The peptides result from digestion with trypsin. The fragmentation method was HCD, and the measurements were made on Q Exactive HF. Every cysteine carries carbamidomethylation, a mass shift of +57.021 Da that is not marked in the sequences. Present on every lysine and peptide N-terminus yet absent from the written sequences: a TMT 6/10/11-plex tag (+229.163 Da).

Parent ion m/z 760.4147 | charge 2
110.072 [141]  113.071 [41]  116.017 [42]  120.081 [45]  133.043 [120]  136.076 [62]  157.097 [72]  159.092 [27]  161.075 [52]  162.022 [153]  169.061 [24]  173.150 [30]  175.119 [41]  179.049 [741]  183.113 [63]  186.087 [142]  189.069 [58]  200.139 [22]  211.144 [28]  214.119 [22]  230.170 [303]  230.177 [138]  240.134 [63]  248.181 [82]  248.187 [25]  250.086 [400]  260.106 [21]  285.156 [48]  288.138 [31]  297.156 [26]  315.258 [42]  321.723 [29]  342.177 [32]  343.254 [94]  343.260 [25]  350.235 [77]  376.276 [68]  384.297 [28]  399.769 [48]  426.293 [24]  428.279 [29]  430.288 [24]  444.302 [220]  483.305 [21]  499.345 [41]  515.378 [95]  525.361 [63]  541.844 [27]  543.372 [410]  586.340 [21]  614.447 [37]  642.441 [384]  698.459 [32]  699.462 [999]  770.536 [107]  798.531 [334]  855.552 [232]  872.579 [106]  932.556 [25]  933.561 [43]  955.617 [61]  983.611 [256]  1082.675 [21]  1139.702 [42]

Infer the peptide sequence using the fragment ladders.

The precursor at m/z 760.4147 with charge 2+ has a neutral mass of 1518.815 Da.

Reading from the N-terminal end, the b series starts at a proton (1.007):
b1 343.254: +342.247 = L/I with the terminal +229.16
b2 444.302: +101.048 = T
b3 543.372: +99.070 = V
b4 642.441: +99.069 = V
b5 699.462: +57.021 = G
b6 798.531: +99.069 = V
b7 855.552: +57.021 = G
b8 983.611: +128.059 = Q
b9 1082.675: +99.064 = V
b10 1139.702: +57.027 = G
Last b -> MH+ - H2O (whole peptide): 362.11 = residues not identified by this step

So far the sequence reads LTVVGVGQVG<gap 362.11>, with masses in place of the unread parts. L = Leu or Ile.

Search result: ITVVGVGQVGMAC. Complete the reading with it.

MAC[+57.0215] accounts for the 362.11 gap (calc. 362.108).
Calculated mass 1518.810 Da; observed 1518.815 Da.

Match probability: 0.99
Annotated peaks: 179.049 y1, 250.086 y2, 343.254 b1, 444.302 b2, 543.372 b3, 642.441 b4, 699.462 b5, 798.531 b6, 855.552 b7, 983.611 b8, 1082.675 b9, 1139.702 b10, 426.293 b2-H2O, 525.361 b3-H2O, 315.258 a1, 515.378 a3, 614.447 a4, 770.536 a6, 955.617 a8, 157.097 int(VG), 161.075 int(GM-CO), 186.087 int(GQ), 189.069 int(GM), 214.119 int(GVG), 260.106 int(GMA), 285.156 int(VGQ), 288.138 int(VGM), 342.177 int(GVGQ), 133.043 C(cam) immonium, 230.170 intact tag